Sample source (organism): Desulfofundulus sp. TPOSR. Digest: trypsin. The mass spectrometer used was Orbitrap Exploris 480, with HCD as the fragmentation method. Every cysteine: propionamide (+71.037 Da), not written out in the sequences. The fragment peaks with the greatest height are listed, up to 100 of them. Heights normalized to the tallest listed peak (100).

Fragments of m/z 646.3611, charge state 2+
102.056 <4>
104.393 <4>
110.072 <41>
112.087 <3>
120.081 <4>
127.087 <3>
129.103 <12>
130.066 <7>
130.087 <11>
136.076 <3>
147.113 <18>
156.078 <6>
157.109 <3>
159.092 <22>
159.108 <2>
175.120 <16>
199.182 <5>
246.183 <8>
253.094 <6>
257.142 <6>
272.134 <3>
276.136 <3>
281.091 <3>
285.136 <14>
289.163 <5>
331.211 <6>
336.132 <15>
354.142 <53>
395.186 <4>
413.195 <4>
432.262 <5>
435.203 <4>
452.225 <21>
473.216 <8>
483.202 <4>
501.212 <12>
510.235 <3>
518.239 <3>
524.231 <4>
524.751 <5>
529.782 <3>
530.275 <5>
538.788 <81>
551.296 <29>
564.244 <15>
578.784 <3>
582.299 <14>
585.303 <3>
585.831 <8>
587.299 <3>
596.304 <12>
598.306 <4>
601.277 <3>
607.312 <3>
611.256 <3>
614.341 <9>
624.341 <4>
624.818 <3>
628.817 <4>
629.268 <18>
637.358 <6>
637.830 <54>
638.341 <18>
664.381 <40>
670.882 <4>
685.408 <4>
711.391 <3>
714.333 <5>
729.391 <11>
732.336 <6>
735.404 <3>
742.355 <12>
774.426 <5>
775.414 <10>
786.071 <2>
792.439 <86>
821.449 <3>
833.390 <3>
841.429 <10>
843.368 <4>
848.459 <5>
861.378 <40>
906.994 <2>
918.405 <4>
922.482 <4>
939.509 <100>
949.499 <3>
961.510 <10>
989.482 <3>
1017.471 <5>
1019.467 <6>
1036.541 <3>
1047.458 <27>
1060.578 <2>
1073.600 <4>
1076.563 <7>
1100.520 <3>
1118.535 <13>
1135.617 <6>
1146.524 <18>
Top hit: RVTSGAIFEVGR
Chance of being right: 90%
Modifications: none
Error: +2.5 ppm
Share of listed intensity explained: 7%
Bonds covered: 7 of 11
Order taken from the database: T3-S4, G5-I7, F8-E9
Assigned peaks:
175.120,y1
331.211,y3
607.312,y5
848.459,y8
1036.541,y10
1135.617,y11
685.408,b7
961.510,b9
1060.578,b10
157.109,y1-H2O
774.426,y7-NH3
637.358,precursor-H2O(2+)
102.056,imm. E
112.087,imm. R-NH3
120.081,imm. F